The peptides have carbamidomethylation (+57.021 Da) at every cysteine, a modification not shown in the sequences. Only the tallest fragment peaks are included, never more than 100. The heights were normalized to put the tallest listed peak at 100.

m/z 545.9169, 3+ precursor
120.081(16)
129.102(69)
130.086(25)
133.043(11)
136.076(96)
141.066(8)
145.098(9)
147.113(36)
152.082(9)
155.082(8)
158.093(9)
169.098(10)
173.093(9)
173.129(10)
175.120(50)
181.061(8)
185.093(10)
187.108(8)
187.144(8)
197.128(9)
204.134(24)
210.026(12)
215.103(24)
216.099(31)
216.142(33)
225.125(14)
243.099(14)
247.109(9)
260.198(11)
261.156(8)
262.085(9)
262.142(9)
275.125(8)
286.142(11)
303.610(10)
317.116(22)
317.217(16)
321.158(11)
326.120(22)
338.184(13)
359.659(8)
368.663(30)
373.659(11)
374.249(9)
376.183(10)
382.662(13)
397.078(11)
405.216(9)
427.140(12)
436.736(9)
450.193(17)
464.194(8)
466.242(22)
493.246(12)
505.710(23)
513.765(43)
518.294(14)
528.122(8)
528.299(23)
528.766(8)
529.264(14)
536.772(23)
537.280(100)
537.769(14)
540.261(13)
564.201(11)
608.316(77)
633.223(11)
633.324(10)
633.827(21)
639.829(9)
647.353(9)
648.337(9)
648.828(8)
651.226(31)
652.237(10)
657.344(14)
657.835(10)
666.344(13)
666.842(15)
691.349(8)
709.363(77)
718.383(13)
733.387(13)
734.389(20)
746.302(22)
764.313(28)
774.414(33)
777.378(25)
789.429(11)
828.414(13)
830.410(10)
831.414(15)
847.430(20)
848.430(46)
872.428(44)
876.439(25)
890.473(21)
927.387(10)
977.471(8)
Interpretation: CEHHSLYTAAQYR (very strong)
Formula: C70H102N22O22S
Theoretical neutral mass: 1634.7260 Da
Precursor mass error: +1.8 ppm
Explained intensity: 42%
Cleavages seen: 10 of 12
Protein: Lymphocyte antigen 75 (Ly75, Q60767)
Protein positions: 110-122
Order not fixed by the main ion series: C1-H3
Fragment ions:
  175.120 y(1)
  338.184 y(2)
  466.242 y(3)
  537.280 y(4)
  608.316 y(5)
  709.363 y(6)
  872.428 y(7)
  536.772 y(9)++
  427.140 b(3)
  564.201 b(4)
  651.226 b(5)
  326.120 b(5)++
  764.313 b(6)
  382.662 b(6)++
  927.387 b(7)
  464.194 b(7)++
  158.093 y(1)-NH3
  321.158 y(2)-NH3
  691.349 y(6)-H2O
  633.223 b(5)-H2O
  317.116 b(5)-H2O++
  746.302 b(6)-H2O
  373.659 b(6)-H2O++
  505.710 b(8)-H2O++
  133.043 a(1)
  262.085 a(2)
  145.098 int(TA-CO)
  155.082 int(TA-H2O)
  173.093 int(TA)
  275.125 int(HH)
  136.076 Imm-Y

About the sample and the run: The sample was obtained from Mus musculus. The sample: strain: C57BL/6; material: jejunum enterocytes. For digestion, trypsin was used. Note that fragmentation was by HCD.